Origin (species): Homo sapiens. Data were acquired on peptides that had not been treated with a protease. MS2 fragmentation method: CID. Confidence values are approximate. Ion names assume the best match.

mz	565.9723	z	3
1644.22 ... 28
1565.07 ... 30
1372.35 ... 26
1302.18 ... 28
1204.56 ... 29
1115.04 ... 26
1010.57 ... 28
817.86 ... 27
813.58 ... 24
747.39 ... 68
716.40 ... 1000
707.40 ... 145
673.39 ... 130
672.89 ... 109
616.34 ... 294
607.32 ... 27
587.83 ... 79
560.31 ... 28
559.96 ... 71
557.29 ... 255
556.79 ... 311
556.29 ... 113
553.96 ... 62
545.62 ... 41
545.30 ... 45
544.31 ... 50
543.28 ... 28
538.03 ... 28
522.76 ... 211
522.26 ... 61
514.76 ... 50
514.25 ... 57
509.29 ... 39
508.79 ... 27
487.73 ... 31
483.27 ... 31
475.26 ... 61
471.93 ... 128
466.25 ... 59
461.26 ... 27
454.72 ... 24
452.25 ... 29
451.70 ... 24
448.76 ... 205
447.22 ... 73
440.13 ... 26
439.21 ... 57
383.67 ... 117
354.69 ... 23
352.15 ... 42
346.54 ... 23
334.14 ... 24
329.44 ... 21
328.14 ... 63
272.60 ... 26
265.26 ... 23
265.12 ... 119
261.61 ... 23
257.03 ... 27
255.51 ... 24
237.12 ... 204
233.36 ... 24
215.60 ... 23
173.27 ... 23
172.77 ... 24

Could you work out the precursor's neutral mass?
First m/z − 1.00728, then × 3: 1694.895 Da.

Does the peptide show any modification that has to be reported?
None to report.

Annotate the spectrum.
- a2, 237.12
- b2, 265.12
- b3-H2O, 334.14
- b3, 352.15
- b4-H2O, 447.22
- y8++, 452.25
- b9-H2O++, 466.25
- b9++, 475.26
- y9++, 508.79
- y10++, 544.31
- y5-H2O, 545.30
- prec-H2O+++, 559.96
- y11++, 587.83
- y12++, 616.34
- y13++, 672.89
- y13++ 13C, 673.39
- y14-H2O++, 707.40
- y14++, 716.40
- y7, 747.39

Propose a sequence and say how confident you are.
TYSLGSALRPSTSRSL
Posterior probability: 0.99

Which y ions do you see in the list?
y7, y8, y9, y10, y11, y12, y13 and y14.